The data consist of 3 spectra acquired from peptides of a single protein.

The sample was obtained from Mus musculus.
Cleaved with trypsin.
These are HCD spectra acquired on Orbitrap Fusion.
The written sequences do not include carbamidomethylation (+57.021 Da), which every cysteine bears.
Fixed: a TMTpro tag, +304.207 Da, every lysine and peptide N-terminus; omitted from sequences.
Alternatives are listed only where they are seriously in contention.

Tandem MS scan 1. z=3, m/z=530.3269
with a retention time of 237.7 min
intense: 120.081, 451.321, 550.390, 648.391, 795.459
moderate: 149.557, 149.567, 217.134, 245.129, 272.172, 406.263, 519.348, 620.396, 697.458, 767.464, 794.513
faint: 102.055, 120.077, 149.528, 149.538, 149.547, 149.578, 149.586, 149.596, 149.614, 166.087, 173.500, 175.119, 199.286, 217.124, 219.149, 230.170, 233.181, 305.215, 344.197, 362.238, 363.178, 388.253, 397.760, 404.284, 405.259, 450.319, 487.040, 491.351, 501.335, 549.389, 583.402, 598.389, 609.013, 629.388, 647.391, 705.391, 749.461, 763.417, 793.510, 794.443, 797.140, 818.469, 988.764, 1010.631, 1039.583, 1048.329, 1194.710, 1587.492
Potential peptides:
1. TLEFPFVK [0.99]
Fragment assignments:
immonium E	102.055
immonium F	120.081
internal FP-CO	217.134
internal FP	245.129
tag ion	305.215
internal PFV	344.197
y4^2	397.760
b1	406.263
y1	451.321
a2	491.351
b2-H2O	501.335
b2	519.348
y2	550.390
a3	620.396
b3	648.391
y3	697.458
a4	767.464
y4	794.513
b4	795.459
b6	1039.583

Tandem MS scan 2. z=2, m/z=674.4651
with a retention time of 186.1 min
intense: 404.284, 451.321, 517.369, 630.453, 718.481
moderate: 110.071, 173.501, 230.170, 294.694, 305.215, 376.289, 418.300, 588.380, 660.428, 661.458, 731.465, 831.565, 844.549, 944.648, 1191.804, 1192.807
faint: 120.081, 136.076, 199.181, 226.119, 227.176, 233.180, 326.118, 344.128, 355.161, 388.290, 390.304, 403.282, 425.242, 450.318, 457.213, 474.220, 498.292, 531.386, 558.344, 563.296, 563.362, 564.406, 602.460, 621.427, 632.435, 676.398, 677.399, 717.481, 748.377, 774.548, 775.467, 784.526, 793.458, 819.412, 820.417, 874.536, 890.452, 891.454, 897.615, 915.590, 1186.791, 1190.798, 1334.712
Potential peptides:
1. VILPGLK [0.99]
Fragment assignments:
internal IL-CO	199.181
internal IL	227.176
tag ion	305.215
a1	376.289
b1	404.284
y1	451.321
b2	517.369
y2	564.406
a3	602.460
y3	621.427
b3	630.453
y4	718.481
b5	784.526
y5	831.565
b6	897.615
y6	944.648

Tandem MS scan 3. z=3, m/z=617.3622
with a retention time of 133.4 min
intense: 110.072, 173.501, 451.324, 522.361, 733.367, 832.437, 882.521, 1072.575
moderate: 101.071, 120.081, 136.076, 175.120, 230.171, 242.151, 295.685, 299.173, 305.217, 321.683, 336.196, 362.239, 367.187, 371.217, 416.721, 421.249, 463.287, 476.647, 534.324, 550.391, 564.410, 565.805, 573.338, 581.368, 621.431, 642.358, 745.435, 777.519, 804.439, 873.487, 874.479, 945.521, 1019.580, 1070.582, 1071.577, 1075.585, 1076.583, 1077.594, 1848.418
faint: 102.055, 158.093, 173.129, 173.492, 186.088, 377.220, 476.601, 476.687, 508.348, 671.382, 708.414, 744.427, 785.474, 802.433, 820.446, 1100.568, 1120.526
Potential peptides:
1. GPNCVIQGVVAK [0.90]
Fragment assignments:
immonium Q	101.071
internal IQG	299.173
tag ion	305.217
b1	362.239
y1	451.324
y2	522.361
b3	573.338
y3	621.431
b4	733.367
y5	777.519
a5	804.439
b5	832.437
b6	945.521

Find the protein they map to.
Structural maintenance of chromosomes flexible hinge domain-containing protein 1 (Smchd1, Q6P5D8).